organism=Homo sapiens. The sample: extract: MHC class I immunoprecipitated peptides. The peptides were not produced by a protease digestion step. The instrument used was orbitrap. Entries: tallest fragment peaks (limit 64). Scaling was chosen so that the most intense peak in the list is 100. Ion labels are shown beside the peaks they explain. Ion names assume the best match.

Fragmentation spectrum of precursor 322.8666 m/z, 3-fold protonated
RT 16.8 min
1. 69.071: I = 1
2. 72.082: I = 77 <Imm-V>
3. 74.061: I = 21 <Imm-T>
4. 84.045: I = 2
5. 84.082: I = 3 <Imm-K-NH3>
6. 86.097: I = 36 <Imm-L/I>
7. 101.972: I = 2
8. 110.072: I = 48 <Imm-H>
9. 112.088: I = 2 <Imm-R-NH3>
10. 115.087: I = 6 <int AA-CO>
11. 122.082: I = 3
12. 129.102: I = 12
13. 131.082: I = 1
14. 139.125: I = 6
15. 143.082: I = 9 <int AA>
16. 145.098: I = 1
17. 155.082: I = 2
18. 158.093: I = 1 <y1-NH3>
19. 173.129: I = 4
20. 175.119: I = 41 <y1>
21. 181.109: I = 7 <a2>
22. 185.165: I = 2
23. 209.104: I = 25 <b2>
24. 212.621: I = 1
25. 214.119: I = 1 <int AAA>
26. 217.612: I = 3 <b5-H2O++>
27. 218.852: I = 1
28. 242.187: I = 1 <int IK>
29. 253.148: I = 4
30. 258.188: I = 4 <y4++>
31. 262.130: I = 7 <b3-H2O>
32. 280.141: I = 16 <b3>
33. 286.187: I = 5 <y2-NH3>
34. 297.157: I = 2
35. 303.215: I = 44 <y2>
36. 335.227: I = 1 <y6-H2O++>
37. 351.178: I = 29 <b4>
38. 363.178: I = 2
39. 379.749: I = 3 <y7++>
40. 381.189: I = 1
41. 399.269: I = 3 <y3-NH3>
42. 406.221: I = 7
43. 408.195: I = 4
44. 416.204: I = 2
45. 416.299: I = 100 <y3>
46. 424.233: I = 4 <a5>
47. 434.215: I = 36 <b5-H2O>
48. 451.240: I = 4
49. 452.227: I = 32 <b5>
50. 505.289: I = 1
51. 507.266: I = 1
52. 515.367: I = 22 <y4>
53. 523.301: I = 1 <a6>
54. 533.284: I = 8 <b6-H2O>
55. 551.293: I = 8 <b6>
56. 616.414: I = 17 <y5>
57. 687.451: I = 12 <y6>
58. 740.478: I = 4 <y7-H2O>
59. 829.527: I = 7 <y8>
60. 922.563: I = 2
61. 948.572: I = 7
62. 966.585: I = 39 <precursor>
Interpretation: HAAATVIKR
Estimated confidence: 0.99
Modified residues: none; Formula: C42H75N15O11; Precursor error: +1.0 ppm; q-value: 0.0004; Source protein: Unconventional myosin-XIX (MYO19, Q96H55); Measured neutral mass: 965.578 Da; Residues the ladder does not order: none